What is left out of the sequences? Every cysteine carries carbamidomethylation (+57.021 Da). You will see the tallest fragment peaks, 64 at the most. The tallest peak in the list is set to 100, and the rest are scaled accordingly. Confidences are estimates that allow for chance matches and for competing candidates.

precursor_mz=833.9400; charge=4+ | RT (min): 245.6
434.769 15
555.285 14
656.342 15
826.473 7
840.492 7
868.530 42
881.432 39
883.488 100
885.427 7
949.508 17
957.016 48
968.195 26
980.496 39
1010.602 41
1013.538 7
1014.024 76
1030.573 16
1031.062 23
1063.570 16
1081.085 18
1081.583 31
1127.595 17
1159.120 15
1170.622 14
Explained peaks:
* 881.432 = y(8)
* 980.496 = y(9) +V
* 826.473 = b(14)++
* 949.508 = b(16)++ +MN(deam)
* 1014.024 = b(17)++ +E
* 1063.570 = b(18)++ +V
* 1127.595 = b(19)++ +Q
* 883.488 = b(15)-NH3++
Best candidate: LIDRPIRPLFPEGFMN(deam)EVQVVCTVVSTSK
Probability correct: 85%
Modifications: deamidation on N16
Theoretical neutral mass: 3331.7309 Da
Precursor mass error: +0.0 ppm
Explained intensity: 48%
Bonds covered: 7 of 28
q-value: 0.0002
Protein match: Polyribonucleotide nucleotidyltransferase (pnp, Q88DW0)
Position in protein: 94-122
Taxon: Pseudomonas putida

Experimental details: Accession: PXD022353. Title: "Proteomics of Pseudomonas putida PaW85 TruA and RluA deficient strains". Taxon: Pseudomonas putida KT2440. Experimental condition: strain: PaW85 (KT2440 isogenic); material: whole cells; genotype: rluA deletion; medium: M9 glucose + casamino acids; time: mid-log phase. Enzymatic digestion was performed using trypsin. MS instrument: LTQ Orbitrap XL.